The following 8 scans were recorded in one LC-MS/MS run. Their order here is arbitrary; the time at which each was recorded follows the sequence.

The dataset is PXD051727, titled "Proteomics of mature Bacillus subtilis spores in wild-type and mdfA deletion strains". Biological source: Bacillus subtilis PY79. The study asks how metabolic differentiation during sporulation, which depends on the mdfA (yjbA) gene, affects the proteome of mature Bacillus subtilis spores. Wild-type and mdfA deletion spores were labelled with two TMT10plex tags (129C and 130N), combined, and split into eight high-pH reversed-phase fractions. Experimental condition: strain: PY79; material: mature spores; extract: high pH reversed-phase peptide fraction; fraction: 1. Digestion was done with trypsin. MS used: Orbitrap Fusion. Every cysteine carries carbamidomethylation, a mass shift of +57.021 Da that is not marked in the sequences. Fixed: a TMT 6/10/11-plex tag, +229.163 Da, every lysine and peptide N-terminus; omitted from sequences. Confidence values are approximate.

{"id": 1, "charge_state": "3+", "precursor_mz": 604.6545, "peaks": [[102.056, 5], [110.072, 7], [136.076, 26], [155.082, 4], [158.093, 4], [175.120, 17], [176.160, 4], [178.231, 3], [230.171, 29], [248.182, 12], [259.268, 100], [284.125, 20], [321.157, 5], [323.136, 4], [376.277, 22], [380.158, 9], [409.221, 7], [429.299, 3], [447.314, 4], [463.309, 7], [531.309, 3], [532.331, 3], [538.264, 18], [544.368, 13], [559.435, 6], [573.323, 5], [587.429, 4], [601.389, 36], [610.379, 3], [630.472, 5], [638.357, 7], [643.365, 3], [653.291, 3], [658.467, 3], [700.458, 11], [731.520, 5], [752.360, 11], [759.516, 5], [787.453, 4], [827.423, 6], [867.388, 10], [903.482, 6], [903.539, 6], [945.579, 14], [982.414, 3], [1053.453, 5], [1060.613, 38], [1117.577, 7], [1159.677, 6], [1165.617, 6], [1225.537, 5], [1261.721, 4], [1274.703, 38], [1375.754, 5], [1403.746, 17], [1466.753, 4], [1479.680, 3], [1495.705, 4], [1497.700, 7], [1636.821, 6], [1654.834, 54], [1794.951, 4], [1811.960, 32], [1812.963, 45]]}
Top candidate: KATADDVDEAYR
Match confidence: almost certain
Assigned peaks: 1812.96: precursor M+1, 1274.70: b8, 1060.61: b6, 1811.96: precursor, 230.17: whole tag, 136.08: Imm-Y, 538.26: y4, 175.12: y1, 1403.75: b9, 945.58: b5, 752.36: y6, 867.39: y7, 409.22: y3, 1159.68: b7, 559.44: a1, 1225.54: y11, 102.06: Imm-E, 321.16: y2-NH3, 630.47: a2, 731.52: a3, 1053.45: y9, 1375.75: a9, 759.52: b3, 587.43: b1, 158.09: y1-NH3, 982.41: y8, 658.47: b2, 653.29: y5
Eluted at 30.6 min

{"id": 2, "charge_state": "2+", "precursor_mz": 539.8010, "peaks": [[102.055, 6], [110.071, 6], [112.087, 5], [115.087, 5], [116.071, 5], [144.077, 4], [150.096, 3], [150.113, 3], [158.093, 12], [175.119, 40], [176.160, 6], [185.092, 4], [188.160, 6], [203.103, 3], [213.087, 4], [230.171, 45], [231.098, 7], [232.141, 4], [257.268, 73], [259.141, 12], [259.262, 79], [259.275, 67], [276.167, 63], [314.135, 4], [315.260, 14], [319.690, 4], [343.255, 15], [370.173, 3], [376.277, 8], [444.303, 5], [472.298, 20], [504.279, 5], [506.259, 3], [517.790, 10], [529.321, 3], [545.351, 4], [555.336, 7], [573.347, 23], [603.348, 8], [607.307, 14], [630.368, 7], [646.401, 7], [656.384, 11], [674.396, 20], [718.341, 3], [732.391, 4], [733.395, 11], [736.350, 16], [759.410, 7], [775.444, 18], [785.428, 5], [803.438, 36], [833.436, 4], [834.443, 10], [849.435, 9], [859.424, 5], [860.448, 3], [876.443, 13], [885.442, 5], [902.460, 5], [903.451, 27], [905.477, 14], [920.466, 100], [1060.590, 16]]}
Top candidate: IETTETR
Match confidence: almost certain
Assigned peaks: 276.17: y2, 230.17: whole tag, 175.12: y1, 803.44: b5, 573.35: b3, 674.40: b4, 472.30: b2, 775.44: a5, 736.35: y6, 343.26: b1, 315.26: a1, 607.31: y5, 158.09: y1-NH3, 259.14: y2-NH3, 656.38: b4-H2O, 646.40: a4, 555.34: b3-H2O, 102.06: Imm-E, 444.30: a2, 785.43: b5-H2O, 112.09: Imm-R-NH3, 545.35: a3, 506.26: y4, 718.34: y6-H2O
Eluted at 19.0 min

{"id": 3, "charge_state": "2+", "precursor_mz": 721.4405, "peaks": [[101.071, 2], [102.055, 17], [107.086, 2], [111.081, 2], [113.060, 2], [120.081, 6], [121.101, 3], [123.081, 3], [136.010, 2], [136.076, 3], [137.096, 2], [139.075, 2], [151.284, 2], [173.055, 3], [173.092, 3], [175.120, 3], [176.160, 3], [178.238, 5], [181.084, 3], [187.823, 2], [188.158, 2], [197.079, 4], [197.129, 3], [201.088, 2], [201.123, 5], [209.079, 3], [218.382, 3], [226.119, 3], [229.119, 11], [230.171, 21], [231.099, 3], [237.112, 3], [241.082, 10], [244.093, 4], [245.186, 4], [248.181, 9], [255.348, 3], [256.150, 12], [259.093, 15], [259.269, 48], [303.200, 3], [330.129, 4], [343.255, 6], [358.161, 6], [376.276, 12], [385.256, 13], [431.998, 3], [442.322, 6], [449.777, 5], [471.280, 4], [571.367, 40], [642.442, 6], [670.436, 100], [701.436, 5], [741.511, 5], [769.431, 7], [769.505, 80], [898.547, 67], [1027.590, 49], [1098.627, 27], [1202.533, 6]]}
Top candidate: LVEVVEEAVII
Match confidence: almost certain
Assigned peaks: 670.44: b4, 769.51: b5, 898.55: b6, 1027.59: b7, 571.37: b3, 1098.63: b8, 230.17: whole tag, 102.06: Imm-E, 259.09: internal EE, 229.12: internal VE, 241.08: internal EE-H2O, 642.44: a4, 343.26: b1, 442.32: b2, 358.16: internal VEE, 201.12: internal VE-CO, 741.51: a5, 245.19: y2, 330.13: internal EEA, 231.10: internal EE-CO, 173.09: internal EA-CO, 201.09: internal EA
Eluted at 115.4 min

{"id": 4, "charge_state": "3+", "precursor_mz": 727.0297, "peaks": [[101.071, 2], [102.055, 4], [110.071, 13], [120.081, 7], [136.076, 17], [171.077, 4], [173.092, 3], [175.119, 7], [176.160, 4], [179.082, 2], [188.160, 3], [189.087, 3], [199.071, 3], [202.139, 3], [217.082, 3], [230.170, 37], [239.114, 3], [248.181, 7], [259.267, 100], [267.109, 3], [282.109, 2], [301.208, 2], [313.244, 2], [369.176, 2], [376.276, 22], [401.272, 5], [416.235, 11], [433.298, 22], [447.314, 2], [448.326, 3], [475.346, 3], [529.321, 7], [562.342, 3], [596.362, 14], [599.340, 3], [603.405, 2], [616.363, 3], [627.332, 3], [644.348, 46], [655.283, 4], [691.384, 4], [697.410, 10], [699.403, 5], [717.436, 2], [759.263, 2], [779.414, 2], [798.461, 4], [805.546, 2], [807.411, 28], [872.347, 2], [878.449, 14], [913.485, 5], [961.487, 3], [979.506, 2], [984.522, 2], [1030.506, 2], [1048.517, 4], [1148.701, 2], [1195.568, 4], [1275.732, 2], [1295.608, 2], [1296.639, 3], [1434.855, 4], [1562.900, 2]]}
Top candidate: ADIDYATSEADTTYGK
Match confidence: almost certain
Assigned peaks: 644.35: b4, 230.17: whole tag, 807.41: b5, 376.28: y1, 433.30: y2, 136.08: Imm-Y, 596.36: y3, 878.45: b6, 416.24: b2, 697.41: y4, 529.32: b3, 913.49: y6, 1048.52: b8-H2O, 798.46: y5, 102.06: Imm-E, 1195.57: b9, 171.08: internal TS-H2O, 961.49: b7-H2O, 199.07: internal SE-H2O, 217.08: internal SE, 189.09: internal TS, 173.09: internal AT, 779.41: a5, 984.52: y7, 301.21: b1, 979.51: b7
Eluted at 49.2 min

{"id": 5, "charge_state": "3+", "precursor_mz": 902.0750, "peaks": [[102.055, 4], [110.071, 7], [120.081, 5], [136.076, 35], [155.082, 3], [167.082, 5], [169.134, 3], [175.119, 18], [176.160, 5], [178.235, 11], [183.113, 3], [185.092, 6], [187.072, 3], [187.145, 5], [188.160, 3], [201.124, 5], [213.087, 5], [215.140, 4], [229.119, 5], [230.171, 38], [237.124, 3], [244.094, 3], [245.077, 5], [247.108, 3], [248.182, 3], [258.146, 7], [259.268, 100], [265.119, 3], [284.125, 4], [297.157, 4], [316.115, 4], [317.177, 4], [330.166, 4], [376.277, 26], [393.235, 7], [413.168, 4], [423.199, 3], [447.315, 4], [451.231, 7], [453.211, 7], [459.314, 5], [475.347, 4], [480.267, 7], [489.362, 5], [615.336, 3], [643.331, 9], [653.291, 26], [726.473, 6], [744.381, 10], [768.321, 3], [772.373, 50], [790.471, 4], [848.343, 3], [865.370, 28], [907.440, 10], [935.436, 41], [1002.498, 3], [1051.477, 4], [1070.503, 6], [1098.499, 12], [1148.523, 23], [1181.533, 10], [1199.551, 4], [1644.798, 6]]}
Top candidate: YSYEYYTLDEPSVPDAEYDR
Match confidence: almost certain
Assigned peaks: 772.37: b4, 935.44: b5, 230.17: whole tag, 136.08: Imm-Y, 865.37: y7, 653.29: y5, 1148.52: y10, 175.12: y1, 1098.50: b6, 1181.53: b7-H2O, 907.44: a5, 744.38: a4, 643.33: b3, 480.27: b2, 393.24: b1, 453.21: y3, 185.09: internal PS, 1070.50: a6, 167.08: internal PS-H2O, 213.09: internal PD, 187.15: internal TL-CO, 201.12: internal LD-CO, 245.08: internal DE, 229.12: internal LD, 1199.55: b7, 413.17: internal PDAE, 284.13: internal PDA, 215.14: internal TL, 330.17: internal TLD, 316.12: internal DAE, 102.06: Imm-E, 1051.48: y9, 768.32: y6, 247.11: internal YT-H2O, 265.12: internal YT, 615.34: a3, 187.07: internal DA, 848.34: y7-NH3, 237.12: internal YT-CO
Eluted at 70.2 min

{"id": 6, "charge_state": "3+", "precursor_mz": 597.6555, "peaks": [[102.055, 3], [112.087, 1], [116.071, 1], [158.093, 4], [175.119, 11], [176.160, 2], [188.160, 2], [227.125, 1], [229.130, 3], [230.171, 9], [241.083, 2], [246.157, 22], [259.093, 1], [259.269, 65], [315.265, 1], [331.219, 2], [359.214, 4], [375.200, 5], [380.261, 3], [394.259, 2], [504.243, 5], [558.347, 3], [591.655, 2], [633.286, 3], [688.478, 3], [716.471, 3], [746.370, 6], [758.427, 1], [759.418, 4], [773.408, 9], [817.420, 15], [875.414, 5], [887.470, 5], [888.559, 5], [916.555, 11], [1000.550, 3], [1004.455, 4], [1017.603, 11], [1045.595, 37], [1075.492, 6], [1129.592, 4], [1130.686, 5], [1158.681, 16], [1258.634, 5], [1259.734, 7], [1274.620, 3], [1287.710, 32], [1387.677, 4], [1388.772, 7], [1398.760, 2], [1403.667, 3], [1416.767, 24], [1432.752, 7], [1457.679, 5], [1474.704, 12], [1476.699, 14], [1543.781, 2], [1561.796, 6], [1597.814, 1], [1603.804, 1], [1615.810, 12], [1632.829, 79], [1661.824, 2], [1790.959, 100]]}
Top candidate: EKAEEIEEEAR
Match confidence: almost certain
Assigned peaks: 1790.96: precursor, 1045.60: b5, 1416.77: b8, 246.16: y2, 1158.68: b6, 1017.60: a5, 175.12: y1, 916.56: b4, 773.41: b9 2+, 230.17: whole tag, 1388.77: a8, 1432.75: y10, 746.37: y6, 1075.49: y9, 504.24: y4, 875.41: y7, 1130.69: a6, 888.56: a4, 375.20: y3, 158.09: y1-NH3, 359.21: b1, 1004.46: y8, 633.29: y5, 716.47: b2, 688.48: a2, 102.06: Imm-E, 229.13: y2-NH3, 558.35: internal KAE, 394.26: b3 2+, 331.22: a1, 1398.76: b8-H2O, 591.66: precursor-H2O 3+, 112.09: Imm-R-NH3
Eluted at 36.2 min

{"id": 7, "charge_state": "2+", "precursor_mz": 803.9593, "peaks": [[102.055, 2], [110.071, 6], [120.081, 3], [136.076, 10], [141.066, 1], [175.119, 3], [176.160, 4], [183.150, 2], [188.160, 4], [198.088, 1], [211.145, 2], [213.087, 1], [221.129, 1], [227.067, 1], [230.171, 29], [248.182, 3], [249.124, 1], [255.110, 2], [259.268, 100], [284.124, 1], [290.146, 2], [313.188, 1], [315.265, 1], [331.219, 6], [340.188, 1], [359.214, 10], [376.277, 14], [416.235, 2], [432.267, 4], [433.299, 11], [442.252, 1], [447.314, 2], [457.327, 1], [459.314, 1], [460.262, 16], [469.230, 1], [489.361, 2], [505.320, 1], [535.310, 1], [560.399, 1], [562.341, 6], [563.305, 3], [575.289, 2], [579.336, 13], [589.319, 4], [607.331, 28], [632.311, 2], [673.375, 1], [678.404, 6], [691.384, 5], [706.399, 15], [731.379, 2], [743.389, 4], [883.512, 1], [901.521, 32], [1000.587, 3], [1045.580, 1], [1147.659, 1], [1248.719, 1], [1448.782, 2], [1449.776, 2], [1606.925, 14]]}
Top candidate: ETFVPLEEGK
Match confidence: almost certain
Assigned peaks: 901.52: y6, 230.17: whole tag, 607.33: b3, 460.26: b2, 706.40: b4, 376.28: y1, 579.34: a3, 433.30: y2, 359.21: b1, 562.34: y3, 678.40: a4, 331.22: a1, 691.38: y4, 432.27: a2, 589.32: b3-H2O, 120.08: Imm-F, 1000.59: y7, 183.15: internal PL-CO, 211.15: internal PL, 102.06: Imm-E, 249.12: internal TF, 883.51: y6-H2O, 340.19: internal PLE, 1147.66: y8, 1045.58: b7, 469.23: internal PLEE, 221.13: internal TF-CO, 442.25: b2-H2O, 673.38: y4-H2O, 1248.72: y9
Eluted at 61.9 min

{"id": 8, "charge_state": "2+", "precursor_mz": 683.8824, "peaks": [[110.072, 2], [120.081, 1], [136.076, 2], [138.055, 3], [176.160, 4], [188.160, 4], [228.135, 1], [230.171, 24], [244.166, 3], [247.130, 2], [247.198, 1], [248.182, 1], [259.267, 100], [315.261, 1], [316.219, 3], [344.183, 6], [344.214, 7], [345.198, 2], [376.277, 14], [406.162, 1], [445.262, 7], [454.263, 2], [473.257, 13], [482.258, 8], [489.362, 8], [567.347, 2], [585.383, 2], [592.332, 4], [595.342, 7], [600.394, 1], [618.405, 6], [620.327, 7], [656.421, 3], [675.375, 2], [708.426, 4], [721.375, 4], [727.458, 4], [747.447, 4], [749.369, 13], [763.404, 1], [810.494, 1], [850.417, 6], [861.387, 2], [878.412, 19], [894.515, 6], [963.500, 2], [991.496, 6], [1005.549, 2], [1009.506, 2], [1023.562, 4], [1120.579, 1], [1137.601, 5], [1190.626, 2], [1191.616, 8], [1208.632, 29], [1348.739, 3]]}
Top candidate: NEFEEIK
Match confidence: almost certain
Assigned peaks: 230.17: whole tag, 878.41: b5, 376.28: y1, 749.37: b4, 473.26: b2, 489.36: y2, 344.21: b1, 620.33: b3, 445.26: a2, 894.52: y5, 991.50: b6, 850.42: a5, 618.41: y3, 1023.56: y6, 747.45: y4, 721.38: a4, 592.33: a3, 316.22: a1, 963.50: a6, 861.39: b5-NH3, 675.38: precursor-NH3 2+, 1005.55: y6-H2O, 600.39: y3-H2O, 120.08: Imm-F, 406.16: internal EFE
Eluted at 47.2 min